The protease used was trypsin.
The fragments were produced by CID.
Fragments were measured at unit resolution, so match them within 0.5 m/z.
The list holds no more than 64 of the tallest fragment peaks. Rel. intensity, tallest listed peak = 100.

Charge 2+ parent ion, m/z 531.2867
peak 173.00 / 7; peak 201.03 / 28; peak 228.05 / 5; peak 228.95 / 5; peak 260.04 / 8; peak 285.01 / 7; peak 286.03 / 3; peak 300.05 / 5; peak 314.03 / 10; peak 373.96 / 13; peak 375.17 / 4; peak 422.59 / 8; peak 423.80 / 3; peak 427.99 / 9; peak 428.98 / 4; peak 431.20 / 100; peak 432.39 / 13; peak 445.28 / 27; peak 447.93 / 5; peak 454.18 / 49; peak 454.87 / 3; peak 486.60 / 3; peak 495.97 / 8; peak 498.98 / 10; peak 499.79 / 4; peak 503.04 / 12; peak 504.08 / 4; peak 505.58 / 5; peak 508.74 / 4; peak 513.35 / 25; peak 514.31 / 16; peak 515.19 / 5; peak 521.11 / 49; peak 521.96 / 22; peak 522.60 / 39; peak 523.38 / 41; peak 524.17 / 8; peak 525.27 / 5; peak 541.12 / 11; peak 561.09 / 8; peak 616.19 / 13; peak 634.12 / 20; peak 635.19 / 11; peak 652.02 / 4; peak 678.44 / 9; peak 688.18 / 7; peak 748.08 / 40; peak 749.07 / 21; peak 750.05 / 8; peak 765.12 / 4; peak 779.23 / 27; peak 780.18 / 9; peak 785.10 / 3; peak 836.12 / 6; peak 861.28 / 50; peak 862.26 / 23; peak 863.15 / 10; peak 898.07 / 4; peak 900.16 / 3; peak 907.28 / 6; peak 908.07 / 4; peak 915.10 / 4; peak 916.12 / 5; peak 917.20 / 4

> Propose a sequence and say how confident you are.
* AELNIM(+15.99)NLK | high, 99%

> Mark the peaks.
173.00 a2; 201.03 b2; 260.04 y2; 314.03 b3; 373.96 y3; 427.99 b4; 431.20 y7++; 503.04 y4-H2O; 521.11 y4; 521.96 y4 iso1; 541.12 b5; 616.19 y5-H2O; 634.12 y5; 635.19 y5 iso1; 688.18 b6; 748.08 y6; 749.07 y6 iso1; 785.10 b7-NH3; 861.28 y7; 862.26 y7 iso1

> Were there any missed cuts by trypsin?
It has none.

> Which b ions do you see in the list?
b2, b3, b4, b5 and b6.